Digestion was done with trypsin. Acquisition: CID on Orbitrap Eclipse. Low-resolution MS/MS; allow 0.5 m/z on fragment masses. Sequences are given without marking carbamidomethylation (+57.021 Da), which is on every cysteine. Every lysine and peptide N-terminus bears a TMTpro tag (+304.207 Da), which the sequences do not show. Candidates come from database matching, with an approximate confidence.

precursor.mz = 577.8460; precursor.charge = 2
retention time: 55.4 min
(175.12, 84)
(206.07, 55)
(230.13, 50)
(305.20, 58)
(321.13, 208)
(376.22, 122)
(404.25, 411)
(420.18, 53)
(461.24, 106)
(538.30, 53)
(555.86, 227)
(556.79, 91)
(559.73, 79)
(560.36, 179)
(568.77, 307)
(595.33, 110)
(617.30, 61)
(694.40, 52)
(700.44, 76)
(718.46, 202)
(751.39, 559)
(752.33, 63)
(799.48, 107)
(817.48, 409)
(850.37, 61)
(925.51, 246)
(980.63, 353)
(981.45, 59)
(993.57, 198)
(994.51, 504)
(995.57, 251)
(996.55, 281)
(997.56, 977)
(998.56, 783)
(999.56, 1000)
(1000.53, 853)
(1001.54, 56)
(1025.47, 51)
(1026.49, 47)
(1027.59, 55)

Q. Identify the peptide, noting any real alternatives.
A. VGVGTVYR
Certainty: confident
Close rivals: none

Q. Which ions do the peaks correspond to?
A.
- y(1), 175.12
- y(2)-NH3, 321.13
- a(1) or y(7)^2, 376.22
- b(1), 404.25
- y(3)-NH3, 420.18
- b(2), 461.24
- y(4), 538.30
- b(3), 560.36
- precursor-H2O^2, 568.77
- y(5), 595.33
- b(4), 617.30
- y(6), 694.40
- b(5)-H2O, 700.44
- b(5), 718.46
- y(7), 751.39
- y(7) iso1, 752.33
- b(6)-H2O, 799.48
- b(6), 817.48
- b(7), 980.63
- b(7) iso1, 981.45

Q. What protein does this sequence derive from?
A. Helix-turn-helix transcriptional regulator (J4032_35100, A0ABY3WWJ0), residues 91 to 98 (not unique: other genes encoding it, 2).

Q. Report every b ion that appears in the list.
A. b1, b2, b3, b4, b5, b6 and b7.